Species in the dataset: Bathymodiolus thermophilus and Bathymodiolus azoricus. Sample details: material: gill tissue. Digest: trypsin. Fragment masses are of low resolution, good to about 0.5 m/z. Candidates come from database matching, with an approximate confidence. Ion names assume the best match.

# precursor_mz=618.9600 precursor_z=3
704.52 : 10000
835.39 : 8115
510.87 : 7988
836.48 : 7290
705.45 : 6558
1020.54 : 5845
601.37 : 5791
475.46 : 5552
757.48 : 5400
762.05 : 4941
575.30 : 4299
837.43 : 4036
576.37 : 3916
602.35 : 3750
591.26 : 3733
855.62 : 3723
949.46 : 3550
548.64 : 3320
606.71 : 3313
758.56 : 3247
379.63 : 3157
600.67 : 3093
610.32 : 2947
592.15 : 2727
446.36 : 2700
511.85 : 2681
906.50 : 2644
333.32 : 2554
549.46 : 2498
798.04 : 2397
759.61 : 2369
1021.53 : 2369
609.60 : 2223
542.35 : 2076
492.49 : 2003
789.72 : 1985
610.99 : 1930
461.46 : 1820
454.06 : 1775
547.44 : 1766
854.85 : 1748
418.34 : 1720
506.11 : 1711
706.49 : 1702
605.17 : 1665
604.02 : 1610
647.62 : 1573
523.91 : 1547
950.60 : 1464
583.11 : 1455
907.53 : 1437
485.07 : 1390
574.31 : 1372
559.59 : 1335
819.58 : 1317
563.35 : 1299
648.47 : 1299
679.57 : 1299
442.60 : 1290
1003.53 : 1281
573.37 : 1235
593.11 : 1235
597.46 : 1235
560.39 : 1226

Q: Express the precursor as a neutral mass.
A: 1853.858 Da, which is the difference m/z − 1.00728 multiplied by 3.

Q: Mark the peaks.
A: {"y3 +DAK": 333.32, "y4 +I": 446.36, "y5 +E": 575.30, "y6 +E": 704.52, "y7 +M": 835.39, "y8 +A": 906.50, "y8(2+)": 454.06, "b8": 949.46, "b8(2+)": 475.46, "b9 +A": 1020.54, "b13(2+)": 762.05, "b14(2+) +D": 819.58, "b15(2+) +A": 854.85, "y8 iso1": 907.53, "b8 iso1": 950.60, "b9 iso1": 1021.53}

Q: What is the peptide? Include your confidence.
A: TMNNFLDLAMEEIDAK
ID confidence: near certain

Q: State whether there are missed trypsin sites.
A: None were missed.

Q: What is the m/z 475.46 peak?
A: m/z 475.46, ion b8(2+), the first 8 residues (TMNNFLDL), charge 2+.